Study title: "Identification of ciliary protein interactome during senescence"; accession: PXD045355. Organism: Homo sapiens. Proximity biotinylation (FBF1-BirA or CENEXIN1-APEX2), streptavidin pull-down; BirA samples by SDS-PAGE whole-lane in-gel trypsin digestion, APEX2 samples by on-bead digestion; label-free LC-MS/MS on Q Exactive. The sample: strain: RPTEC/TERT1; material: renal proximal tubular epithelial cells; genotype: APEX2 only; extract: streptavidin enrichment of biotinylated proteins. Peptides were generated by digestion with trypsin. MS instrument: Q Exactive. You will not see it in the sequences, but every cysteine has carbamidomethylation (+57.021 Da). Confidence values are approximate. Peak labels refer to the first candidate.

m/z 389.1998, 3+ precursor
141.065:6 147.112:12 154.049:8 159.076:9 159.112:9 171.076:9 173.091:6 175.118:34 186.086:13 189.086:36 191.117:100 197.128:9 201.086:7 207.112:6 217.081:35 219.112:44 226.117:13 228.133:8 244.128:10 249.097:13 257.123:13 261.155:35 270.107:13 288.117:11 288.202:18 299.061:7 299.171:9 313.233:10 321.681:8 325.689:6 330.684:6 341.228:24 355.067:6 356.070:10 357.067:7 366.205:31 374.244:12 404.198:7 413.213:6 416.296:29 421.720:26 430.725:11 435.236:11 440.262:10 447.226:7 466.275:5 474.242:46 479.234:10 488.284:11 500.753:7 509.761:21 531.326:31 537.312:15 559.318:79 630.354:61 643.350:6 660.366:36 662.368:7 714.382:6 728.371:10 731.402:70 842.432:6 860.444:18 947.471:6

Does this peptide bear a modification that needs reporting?
No reportable modification.

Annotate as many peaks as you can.
| m/z | ion |
|---|---|
| 175.118 | y1 |
| 288.202 | y2 |
| 416.296 | y3 |
| 531.326 | y4 |
| 660.366 | y5 |
| 330.684 | y5^2 |
| 731.402 | y6 |
| 366.205 | y6^2 |
| 860.444 | y7 |
| 430.725 | y7^2 |
| 947.471 | y8 |
| 474.242 | y8^2 |
| 509.761 | y9^2 |
| 219.112 | b2 |
| 321.681 | y5-H2O^2 |
| 714.382 | y6-NH3 |
| 842.432 | y7-H2O |
| 421.720 | y7-H2O^2 |
| 500.753 | y9-H2O^2 |
| 191.117 | a2 |
| 141.065 | int. AS-H2O |
| 159.076 | int. AS |
| 173.091 | int. EA-CO |
| 189.086 | int. SE-CO |
| 201.086 | int. EA |
| 217.081 | int. SE |
| 244.128 | int. DK |
| 270.107 | int. ASE-H2O |
| 288.117 | int. ASE |

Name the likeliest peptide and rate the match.
FASEAEDKIR
Probability: 99%

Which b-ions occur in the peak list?
b2.

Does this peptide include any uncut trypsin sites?
Yes: after K8 (1 in all).

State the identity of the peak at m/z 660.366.
Assignment for m/z 660.366: y5, i.e. the last 5 residues (EDKIR), charge 1+.

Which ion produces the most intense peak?
The ion observed at m/z 191.117 is a2. It represents the first 2 residues (FA), charge 1+, minus CO.